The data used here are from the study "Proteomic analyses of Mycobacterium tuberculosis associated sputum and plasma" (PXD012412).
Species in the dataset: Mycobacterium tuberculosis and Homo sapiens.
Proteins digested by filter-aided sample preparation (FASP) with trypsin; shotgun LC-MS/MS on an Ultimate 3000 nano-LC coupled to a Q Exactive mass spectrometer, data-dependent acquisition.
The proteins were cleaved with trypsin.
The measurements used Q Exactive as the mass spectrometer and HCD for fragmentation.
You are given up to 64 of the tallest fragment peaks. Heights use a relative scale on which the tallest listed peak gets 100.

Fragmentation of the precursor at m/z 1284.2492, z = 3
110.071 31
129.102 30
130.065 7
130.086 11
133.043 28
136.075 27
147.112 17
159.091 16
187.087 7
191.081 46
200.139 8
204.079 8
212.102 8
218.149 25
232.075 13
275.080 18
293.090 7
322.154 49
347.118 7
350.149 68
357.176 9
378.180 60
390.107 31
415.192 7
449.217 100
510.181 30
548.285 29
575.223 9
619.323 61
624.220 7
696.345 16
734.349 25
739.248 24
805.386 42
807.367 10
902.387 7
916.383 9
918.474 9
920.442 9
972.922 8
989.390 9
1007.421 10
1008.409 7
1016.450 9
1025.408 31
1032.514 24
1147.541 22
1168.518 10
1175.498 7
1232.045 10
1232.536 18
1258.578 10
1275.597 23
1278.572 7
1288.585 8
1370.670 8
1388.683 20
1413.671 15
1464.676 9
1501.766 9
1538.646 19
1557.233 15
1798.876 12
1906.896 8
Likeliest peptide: YWC[+57.0215]NDGKTPGAVNAC[+57.0215]HLSC[+57.0215]SALLQDNIADAVAC[+57.0215]AK
Probability: 0.99
Calculated mass: 3849.7331 Da
Intensity explained: 81%
Bond coverage: 22 of 34
From protein: Lysozyme C (LYZ, P61626)
Precursor neutral mass: 3849.726 Da
Marked peaks: 147.11 (y1); 218.15 (y2); 378.18 (y3); 449.22 (y4); 548.29 (y5); 619.32 (y6); 734.35 (y7); 805.39 (y8); 918.47 (y9); 1032.51 (y10); 1147.54 (y11); 1275.60 (y12); 1388.68 (y13); 1501.77 (y14); 1906.90 (y18); 1413.67 (y27 2+); 350.15 (b2); 510.18 (b3); 624.22 (b4); 739.25 (b5); 1025.41 (b8); 916.38 (b16 2+); 972.92 (b17 2+); 1016.45 (b18 2+); 1175.50 (b21 2+); 1232.05 (b22 2+); 1288.59 (b23 2+); 129.10 (y1-H2O); 130.09 (y1-NH3); 200.14 (y2-H2O); 1258.58 (y12-NH3); 1370.67 (y13-H2O); 322.15 (a2); 1278.57 (precursor-NH3 3+); 204.08 (int(AC[+57.0215]-CO)); 232.08 (int(AC[+57.0215])); 275.08 (int(C[+57.0215]N)); 347.12 (int(WC[+57.0215])); 357.18 (int(LQD)); 390.11 (int(C[+57.0215]ND)); 415.19 (int(NDGK)); 110.07 (imm H); 133.04 (imm C(cam)); 136.08 (imm Y); 159.09 (imm W)